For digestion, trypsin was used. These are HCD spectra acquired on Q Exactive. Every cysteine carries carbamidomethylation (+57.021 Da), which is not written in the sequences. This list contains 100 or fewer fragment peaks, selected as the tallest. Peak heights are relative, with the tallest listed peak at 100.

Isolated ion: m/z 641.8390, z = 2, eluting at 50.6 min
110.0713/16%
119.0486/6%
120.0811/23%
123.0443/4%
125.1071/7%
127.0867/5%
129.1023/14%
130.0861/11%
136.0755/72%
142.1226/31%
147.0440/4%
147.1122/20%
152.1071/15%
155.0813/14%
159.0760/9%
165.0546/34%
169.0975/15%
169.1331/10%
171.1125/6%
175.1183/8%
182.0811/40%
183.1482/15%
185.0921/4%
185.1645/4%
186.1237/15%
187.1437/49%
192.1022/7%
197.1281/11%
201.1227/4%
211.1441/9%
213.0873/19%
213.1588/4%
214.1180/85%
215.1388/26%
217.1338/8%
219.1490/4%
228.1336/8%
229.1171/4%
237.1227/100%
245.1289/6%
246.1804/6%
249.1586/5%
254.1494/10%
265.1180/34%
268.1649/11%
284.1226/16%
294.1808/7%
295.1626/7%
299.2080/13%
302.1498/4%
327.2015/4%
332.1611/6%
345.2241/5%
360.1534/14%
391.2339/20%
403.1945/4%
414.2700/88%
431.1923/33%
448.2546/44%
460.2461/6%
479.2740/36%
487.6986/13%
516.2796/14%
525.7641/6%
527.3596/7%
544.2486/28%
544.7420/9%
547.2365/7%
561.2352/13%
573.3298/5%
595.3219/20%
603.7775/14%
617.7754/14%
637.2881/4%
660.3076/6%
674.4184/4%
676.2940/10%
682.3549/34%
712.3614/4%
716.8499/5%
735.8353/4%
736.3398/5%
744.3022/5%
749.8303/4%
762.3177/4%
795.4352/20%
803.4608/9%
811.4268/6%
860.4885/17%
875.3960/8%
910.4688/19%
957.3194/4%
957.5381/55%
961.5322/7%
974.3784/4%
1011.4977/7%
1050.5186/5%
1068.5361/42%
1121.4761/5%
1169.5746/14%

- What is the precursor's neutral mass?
  1281.663 Da, the result of (m/z minus 1.00728) times 2.

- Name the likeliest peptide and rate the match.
  LTGTDLSFGPFK
ID confidence: 0.99

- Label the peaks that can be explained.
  [(187.1437, "a2"), (448.2546, "y4"), (1068.5361, "y10"), (682.3549, "y6"), (215.1388, "b2"), (120.0811, "imm(F)"), (391.2339, "y3"), (147.1122, "y1"), (795.4352, "y7"), (595.3219, "y5"), (910.4688, "y8"), (1169.5746, "y11"), (129.1023, "y1-H2O"), (130.0861, "y1-NH3"), (197.1281, "b2-H2O"), (254.1494, "b3-H2O"), (294.1808, "y2"), (525.7641, "y10-H2O^2"), (1050.5186, "y10-H2O"), (302.1498, "FGP internal")]

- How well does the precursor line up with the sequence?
  Expected m/z 641.8375; deviation +2.3 ppm.

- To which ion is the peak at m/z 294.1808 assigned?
  The ion at m/z 294.1808 is y2, corresponding to the last 2 residues (FK), charge 1+.

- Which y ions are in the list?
  y1, y2, y3, y4, y5, y6, y7, y8, y10 and y11.

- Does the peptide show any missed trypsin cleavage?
  No missed sites.